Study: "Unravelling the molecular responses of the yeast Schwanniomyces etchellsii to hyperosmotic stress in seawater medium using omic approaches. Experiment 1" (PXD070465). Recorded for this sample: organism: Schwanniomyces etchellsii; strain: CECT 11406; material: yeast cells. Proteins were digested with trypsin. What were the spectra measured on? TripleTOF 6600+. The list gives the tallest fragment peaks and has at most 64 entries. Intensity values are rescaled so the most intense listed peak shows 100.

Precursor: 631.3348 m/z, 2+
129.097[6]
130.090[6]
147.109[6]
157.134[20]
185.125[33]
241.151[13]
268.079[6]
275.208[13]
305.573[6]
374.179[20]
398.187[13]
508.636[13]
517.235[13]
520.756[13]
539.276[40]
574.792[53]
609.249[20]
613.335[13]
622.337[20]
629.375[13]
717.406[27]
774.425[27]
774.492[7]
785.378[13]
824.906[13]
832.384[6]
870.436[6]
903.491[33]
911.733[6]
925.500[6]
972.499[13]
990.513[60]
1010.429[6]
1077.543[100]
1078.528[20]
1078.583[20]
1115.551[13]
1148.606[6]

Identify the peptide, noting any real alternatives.
LASSEGAEELKK
ID confidence: 99%

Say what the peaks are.
1077.543 → y10
990.513 → y9
574.792 → y11++
539.276 → y10++
903.491 → y8
717.406 → y6
774.425 → y7
157.134 → a2
622.337 → precursor-H2O++
275.208 → y2
972.499 → y9-H2O
1115.551 → b11

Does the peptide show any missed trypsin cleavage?
missed=1; after K11.

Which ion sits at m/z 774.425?
m/z 774.425 is y7: the last 7 residues (GAEELKK), charge 1+.